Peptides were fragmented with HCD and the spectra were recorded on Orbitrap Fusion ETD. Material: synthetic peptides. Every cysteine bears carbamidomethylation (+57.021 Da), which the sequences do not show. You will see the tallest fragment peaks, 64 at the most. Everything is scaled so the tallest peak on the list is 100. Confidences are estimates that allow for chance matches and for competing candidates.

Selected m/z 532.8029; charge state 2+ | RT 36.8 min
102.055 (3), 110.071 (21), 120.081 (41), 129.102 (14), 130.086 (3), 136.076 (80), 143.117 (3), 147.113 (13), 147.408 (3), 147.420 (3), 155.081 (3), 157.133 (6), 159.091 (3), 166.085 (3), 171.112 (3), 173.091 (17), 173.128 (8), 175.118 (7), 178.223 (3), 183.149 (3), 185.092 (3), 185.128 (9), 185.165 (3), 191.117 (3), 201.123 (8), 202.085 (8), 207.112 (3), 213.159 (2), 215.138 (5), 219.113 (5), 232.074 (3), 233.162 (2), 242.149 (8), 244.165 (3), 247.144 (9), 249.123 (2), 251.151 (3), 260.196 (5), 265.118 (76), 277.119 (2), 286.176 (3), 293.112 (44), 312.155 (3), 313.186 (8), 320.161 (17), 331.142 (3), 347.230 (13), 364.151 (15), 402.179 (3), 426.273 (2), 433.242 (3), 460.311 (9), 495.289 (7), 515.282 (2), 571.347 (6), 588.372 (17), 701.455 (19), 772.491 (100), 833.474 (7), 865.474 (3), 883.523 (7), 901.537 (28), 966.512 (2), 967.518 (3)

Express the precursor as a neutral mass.
1063.591 Da, obtained as 2 × (m/z − 1.00728).

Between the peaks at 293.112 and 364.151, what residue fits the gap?
Taking the difference yields 71.039, in agreement with alanine (A), residue mass 71.037.

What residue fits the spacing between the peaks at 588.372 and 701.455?
The gap amounts to 113.083; the matching residue is leucine or isoleucine (L/I) at residue mass 113.084.

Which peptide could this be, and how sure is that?
YEAIQLSLK
How sure: confident

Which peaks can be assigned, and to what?
E immonium: 102.055
y1-H2O: 129.102
y1-NH3: 130.086
Y immonium: 136.076
y1: 147.113
int. AI-CO: 157.133
int. LS-CO: 173.128
int. AI: 185.128
int. LS: 201.123
int. IQ: 242.149
y2: 260.196
a2: 265.118
y5-NH3^2+: 286.176
b2: 293.112
int. AIQ: 313.186
y3: 347.230
b3: 364.151
int. AIQL: 426.273
y4: 460.311
y5-NH3: 571.347
y5: 588.372
y6: 701.455
y7: 772.491
y8-H2O: 883.523
y8: 901.537